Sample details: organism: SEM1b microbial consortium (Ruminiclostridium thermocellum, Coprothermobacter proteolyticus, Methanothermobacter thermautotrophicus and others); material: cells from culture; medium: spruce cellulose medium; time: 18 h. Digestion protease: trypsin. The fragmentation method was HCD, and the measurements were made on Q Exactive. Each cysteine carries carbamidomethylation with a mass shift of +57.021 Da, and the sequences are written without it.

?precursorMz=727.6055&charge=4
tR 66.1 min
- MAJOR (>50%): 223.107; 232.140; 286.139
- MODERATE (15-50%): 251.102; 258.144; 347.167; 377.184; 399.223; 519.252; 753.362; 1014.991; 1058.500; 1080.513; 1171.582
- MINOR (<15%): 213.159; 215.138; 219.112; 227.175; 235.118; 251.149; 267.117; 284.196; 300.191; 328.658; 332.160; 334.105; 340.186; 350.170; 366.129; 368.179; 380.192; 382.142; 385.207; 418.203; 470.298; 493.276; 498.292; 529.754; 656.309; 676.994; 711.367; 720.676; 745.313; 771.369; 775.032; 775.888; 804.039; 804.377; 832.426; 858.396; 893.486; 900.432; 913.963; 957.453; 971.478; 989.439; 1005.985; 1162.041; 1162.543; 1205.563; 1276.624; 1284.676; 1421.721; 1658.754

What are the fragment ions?
232.14 (y2 +GR) | 347.17 (y3 +N(deam)) | 418.20 (y4 +A) | 519.25 (y5 +T) | 656.31 (y6 +H) | 328.66 (y6++) | 753.36 (y7 +P) | 377.18 (y7++) | 900.43 (y8 +F) | 957.45 (y9 +G) | 1058.50 (y10 +T) | 529.75 (y10++) | 1171.58 (y11 +L) | 1284.68 (y12 +L) | 1421.72 (y13 +H) | 711.37 (y13++) | 775.89 (y14++ +E) | 832.43 (y15++ +L) | 913.96 (y16++ +Y) | 971.48 (y17++ +D) | 1014.99 (y18++ +S) | 676.99 (y18+++) | 1080.51 (y19++ +M) | 720.68 (y19+++) | 1162.04 (y20++ +Y) | 775.03 (y20+++) | 1205.56 (y21++ +S) | 804.04 (y21+++) | 286.14 (b3 +DGI) | 399.22 (b4 +L) | 498.29 (b5 +V) | 368.18 (y7-H2O++) | 1005.99 (y18-H2O++) | 258.14 (a3) | 470.30 (a5) | 213.16 (internal LV) | 215.14 (internal LT) | 223.11 (internal SY-CO) | 227.18 (internal IL) | 235.12 (internal PH) | 251.10 (internal SY) | 251.15 (internal HL) | 284.20 (internal GIL) | 300.19 (internal LVS) | 332.16 (internal VSY-H2O) | 334.11 (internal MSD) | 350.17 (internal VSY) | 366.13 (internal SDY) | 380.19 (internal LEH) | 382.14 (internal SYM) | 493.28 (internal LEHL) | 804.38 (y21+++ iso1) | 1162.54 (y20++ iso1)

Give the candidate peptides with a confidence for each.
DGILVSYMSDYLEHLLTGFPHTAN(deam)GR (prob. 0.99)

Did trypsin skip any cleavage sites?
Zero.

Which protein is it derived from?
TldD protein (tldD, B5Y9Y2, Coprothermobacter proteolyticus), residues 307 to 332.

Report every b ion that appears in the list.
b3, b4 and b5.